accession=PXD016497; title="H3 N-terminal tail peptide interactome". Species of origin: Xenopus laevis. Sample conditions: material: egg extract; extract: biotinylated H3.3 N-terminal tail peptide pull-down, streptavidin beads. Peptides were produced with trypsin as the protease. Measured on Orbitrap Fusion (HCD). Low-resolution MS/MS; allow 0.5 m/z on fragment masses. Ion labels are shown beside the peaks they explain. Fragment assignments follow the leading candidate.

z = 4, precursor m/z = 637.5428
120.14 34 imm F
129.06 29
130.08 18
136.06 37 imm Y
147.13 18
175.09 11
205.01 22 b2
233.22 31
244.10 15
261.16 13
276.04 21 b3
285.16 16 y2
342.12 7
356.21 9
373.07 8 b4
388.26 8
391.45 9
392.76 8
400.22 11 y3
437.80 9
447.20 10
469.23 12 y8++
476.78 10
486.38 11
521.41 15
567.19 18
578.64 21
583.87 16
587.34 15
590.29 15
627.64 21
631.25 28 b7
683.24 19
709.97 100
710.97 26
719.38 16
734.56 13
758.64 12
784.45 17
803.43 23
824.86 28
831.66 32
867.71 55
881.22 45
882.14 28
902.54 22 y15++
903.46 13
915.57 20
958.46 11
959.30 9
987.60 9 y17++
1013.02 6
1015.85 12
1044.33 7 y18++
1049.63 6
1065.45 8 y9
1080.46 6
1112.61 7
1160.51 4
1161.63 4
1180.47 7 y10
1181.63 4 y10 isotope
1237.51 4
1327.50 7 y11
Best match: M(ox)GAPSNGLAEYLFDKHTLGEDHE, probability 99%
Modifications: oxidation on M1
Chemical formula: C110H163N29O39S
Calculated mass: 2546.1384 Da
Bond coverage: 13 of 22
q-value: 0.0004